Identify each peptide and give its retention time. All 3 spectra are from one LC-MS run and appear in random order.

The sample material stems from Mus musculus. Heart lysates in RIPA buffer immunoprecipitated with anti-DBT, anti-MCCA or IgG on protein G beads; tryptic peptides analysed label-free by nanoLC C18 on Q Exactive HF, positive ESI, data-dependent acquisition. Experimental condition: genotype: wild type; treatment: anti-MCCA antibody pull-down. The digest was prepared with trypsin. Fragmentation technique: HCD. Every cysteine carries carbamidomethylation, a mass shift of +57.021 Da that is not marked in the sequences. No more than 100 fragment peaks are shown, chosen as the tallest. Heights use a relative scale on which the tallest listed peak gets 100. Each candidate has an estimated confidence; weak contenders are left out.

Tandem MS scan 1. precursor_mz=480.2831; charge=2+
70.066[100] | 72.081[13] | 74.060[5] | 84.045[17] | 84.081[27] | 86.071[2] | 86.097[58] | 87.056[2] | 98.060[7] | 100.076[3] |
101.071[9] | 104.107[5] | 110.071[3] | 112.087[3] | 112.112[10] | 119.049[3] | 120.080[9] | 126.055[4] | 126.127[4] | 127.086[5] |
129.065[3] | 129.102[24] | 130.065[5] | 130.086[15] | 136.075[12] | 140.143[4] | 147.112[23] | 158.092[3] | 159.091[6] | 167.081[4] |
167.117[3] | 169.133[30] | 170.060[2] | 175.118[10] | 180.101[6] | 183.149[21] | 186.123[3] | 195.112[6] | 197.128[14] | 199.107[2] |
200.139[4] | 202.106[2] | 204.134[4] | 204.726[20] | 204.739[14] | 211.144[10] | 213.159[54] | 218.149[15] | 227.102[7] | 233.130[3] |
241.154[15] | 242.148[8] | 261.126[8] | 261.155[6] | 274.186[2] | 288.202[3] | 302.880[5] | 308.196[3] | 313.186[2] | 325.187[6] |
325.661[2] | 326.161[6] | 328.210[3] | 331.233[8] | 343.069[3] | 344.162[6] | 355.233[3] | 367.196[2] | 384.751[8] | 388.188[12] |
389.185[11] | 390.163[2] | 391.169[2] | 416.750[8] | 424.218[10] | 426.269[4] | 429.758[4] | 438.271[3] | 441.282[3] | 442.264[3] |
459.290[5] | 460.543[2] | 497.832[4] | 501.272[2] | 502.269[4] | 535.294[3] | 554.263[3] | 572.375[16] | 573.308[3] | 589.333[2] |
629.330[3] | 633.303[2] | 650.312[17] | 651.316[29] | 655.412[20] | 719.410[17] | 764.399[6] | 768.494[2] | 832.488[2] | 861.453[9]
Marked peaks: 74.060 imm. T; 84.045 imm. Q-NH3; 84.081 imm. K-NH3; 86.097 imm. L/I; 100.076 a1; 101.071 imm. Q; 129.102 y1-H2O; 130.086 y1-NH3; 147.112 y1; 200.139 y2-H2O; 213.159 a2; 218.149 y2; 241.154 b2; 313.186 int. QIA; 331.233 y3; 355.233 int. LQI; 384.751 y7-CH4SO 2+; 388.188 b3; 389.185 int. M[Oxidation]LQ; 416.750 y7 2+; 426.269 int. LQIA; 441.282 y4-H2O; 442.264 y4-NH3; 459.290 y4; 501.272 b4; 502.269 int. LM[Oxidation]LQ; 572.375 y5; 629.330 b5; 655.412 y6-CH4SO; 719.410 y6; 768.494 y7-CH4SO; 832.488 y7
Best hit: [Delta:H(2)C(2)]-TLM[Oxidation]LQIAK - 85% / another sequence or form - 15%
tR = 22.0 min

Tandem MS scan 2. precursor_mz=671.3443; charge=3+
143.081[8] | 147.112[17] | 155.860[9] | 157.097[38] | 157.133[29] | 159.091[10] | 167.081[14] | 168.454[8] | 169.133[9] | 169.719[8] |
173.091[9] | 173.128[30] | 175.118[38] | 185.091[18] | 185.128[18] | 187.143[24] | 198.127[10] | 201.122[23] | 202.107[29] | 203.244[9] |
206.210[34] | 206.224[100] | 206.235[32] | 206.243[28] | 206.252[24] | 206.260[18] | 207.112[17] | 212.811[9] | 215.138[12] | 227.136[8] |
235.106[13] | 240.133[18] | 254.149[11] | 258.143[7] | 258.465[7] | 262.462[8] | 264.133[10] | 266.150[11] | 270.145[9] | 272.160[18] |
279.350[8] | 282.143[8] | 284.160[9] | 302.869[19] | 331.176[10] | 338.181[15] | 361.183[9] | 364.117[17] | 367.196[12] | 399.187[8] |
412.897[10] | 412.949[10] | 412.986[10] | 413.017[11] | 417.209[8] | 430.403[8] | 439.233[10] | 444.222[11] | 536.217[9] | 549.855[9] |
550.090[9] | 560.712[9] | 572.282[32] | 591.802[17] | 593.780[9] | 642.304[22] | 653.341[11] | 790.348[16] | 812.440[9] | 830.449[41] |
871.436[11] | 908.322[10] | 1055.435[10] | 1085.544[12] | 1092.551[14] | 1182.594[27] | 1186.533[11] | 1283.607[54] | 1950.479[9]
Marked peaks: 157.133 a2; 159.091 imm. W; 175.118 y1; 185.128 b2; 254.149 b3-H2O; 266.150 int. PPA; 272.160 b3; 338.181 y2; 572.282 y4; 593.780 y9 2+; 642.304 y10 2+; 790.348 y5; 1283.607 y10
Best hit: LASLSEKPPAIDW[Dioxidation]AYYR - 90%
tR = 23.1 min

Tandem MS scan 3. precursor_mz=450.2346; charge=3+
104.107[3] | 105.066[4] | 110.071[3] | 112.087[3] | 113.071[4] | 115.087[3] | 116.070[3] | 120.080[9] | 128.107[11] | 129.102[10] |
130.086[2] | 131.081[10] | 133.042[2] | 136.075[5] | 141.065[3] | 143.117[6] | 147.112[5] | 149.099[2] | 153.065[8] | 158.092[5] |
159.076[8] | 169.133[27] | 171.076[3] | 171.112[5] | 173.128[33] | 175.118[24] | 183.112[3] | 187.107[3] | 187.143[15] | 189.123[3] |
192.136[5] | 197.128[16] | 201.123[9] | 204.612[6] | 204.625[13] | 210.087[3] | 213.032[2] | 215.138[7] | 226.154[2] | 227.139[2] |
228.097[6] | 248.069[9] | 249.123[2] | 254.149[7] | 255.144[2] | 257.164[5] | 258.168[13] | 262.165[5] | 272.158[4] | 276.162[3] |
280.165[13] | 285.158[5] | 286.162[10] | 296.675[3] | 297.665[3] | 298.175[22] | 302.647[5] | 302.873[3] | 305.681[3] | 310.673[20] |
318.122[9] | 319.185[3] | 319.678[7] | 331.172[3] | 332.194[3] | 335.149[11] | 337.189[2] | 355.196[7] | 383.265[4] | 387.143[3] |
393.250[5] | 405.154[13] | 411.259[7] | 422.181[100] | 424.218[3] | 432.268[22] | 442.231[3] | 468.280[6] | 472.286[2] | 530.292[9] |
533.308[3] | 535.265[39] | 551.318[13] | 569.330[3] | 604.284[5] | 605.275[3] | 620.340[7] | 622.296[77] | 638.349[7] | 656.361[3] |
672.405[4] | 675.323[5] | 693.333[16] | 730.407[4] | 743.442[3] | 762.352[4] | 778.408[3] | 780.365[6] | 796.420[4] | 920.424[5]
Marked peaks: 112.087 imm. R-NH3; 131.081 int. GT-CO; 133.042 imm. C(cam); 141.065 int. GT-H2O; 143.117 int. LG-CO; 158.092 y1-NH3; 159.076 int. GT; 169.133 a2; 171.112 int. LG; 173.128 int. VT-CO; 175.118 y1; 183.112 int. VT-H2O; 187.143 int. TL-CO; 197.128 b2; 201.123 int. VT; 215.138 int. TL; 248.069 int. SC; 254.149 int. TLG-H2O; 272.158 int. TLG; 280.165 b3-H2O; 298.175 b3; 302.647 y5-H2O 2+; 318.122 y2-NH3; 335.149 y2; 383.265 a4; 393.250 b4-H2O; 405.154 y3-NH3; 411.259 b4; 422.181 y3; 468.280 b5; 535.265 y4; 551.318 b6-H2O; 569.330 b6; 604.284 y5-H2O; 605.275 y5-NH3; 622.296 y5; 638.349 b7-H2O; 656.361 b7; 675.323 y6-H2O; 693.333 y6; 762.352 y7-H2O; 780.365 y7; 796.420 b9-H2O; 920.424 y9-H2O
Best hit: PVTLGTSASISCR - 99%
tR = 15.6 min